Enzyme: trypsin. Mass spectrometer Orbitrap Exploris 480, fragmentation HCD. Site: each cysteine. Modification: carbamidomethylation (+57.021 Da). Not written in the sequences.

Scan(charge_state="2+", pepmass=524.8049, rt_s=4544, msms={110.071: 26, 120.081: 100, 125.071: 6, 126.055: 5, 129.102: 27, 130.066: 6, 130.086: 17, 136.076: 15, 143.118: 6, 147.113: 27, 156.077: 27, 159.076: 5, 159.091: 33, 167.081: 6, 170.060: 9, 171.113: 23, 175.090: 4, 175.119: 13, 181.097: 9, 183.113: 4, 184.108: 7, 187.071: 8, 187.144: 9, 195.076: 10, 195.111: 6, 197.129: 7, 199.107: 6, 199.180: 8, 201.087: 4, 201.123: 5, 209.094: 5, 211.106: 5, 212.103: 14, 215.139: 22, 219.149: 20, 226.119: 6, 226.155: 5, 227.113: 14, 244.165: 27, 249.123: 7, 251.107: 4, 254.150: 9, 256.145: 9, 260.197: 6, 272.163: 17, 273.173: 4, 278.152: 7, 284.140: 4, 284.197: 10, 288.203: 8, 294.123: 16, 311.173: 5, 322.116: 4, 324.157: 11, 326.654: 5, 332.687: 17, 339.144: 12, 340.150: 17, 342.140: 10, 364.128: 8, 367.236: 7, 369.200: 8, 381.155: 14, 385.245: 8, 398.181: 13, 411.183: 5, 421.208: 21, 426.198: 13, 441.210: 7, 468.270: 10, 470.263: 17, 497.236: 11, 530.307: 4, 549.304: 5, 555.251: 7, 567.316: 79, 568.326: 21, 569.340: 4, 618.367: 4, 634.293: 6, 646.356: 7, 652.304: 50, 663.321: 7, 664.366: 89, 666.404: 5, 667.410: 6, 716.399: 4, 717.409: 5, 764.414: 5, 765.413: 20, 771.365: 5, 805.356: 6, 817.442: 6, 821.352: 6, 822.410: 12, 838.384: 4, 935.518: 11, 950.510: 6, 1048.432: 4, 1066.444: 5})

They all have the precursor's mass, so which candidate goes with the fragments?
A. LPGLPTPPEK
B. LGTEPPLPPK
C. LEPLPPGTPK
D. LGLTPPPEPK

D: LGLTPPPEPK.

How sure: high, 99%
Fragment matches: 129.10 -> y1-H2O, 130.09 -> y1-NH3, 143.12 -> a2, 147.11 -> y1, 171.11 -> b2, 226.16 -> y2-H2O, 244.17 -> y2, 254.15 -> int(GLT-H2O), 272.16 -> int(GLT), 284.20 -> b3, 324.16 -> int(PPE), 332.69 -> y6^2, 367.24 -> b4-H2O, 385.25 -> b4, 421.21 -> int(PPPE), 470.26 -> y4, 549.30 -> y5-H2O, 567.32 -> y5, 646.36 -> y6-H2O, 664.37 -> y6, 765.41 -> y7, 935.52 -> y9